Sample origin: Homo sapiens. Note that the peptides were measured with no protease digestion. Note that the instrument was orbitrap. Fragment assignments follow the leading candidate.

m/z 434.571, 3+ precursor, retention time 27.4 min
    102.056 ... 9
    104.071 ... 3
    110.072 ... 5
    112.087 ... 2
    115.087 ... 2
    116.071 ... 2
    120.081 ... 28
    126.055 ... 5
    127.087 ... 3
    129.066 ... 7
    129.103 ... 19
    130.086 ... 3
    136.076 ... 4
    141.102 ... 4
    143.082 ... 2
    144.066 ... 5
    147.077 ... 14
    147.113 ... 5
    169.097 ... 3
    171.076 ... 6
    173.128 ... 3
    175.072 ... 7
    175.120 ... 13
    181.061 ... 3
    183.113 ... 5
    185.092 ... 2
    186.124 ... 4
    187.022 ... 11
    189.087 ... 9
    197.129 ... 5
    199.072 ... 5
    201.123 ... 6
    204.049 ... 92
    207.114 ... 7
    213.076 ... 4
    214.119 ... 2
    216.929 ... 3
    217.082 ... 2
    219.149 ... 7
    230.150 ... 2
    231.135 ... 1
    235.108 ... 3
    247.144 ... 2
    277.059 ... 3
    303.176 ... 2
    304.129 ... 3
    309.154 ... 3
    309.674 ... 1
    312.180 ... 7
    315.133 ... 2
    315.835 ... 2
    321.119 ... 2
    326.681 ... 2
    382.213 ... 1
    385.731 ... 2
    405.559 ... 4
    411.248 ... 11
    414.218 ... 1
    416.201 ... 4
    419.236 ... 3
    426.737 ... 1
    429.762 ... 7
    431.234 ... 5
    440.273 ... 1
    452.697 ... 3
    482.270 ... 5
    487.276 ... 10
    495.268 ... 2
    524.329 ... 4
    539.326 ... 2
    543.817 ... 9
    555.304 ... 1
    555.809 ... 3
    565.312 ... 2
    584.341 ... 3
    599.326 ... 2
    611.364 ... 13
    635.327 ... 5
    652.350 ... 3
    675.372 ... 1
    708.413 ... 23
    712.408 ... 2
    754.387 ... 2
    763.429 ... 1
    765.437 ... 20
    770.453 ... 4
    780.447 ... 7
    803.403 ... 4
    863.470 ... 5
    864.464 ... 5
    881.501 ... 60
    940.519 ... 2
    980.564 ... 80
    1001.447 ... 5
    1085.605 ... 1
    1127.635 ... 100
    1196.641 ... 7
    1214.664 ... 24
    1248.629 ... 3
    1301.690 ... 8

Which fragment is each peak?
175.120 [y1 +R] | 652.350 [y5] | 326.681 [y5(2+)] | 780.447 [y6 +K] | 881.501 [y7 +T] | 980.564 [y8 +V] | 1127.635 [y9 +F] | 1214.664 [y10 +S] | 405.559 [y10(3+)] | 175.072 [b2 +SS] | 635.327 [y5-NH3] | 763.429 [y6-NH3] | 382.213 [y6-NH3(2+)] | 864.464 [y7-NH3] | 482.270 [y8-NH3(2+)] | 555.809 [y9-NH3(2+)] | 1196.641 [y10-H2O] | 599.326 [y10-NH3(2+)] | 304.129 [b3-H2O] | 147.077 [a2] | 173.128 [internal VT-CO] | 183.113 [internal VT-H2O] | 186.124 [internal KG] | 201.123 [internal VT] | 207.114 [internal SF-CO] | 219.149 [internal FV-CO] | 230.150 [internal TK] | 235.108 [internal SF] | 247.144 [internal FV] | 112.087 [Imm-R-NH3] | 120.081 [Imm-F] | 136.076 [Imm-Y]

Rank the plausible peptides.
SSFVTKGYRTR - very strong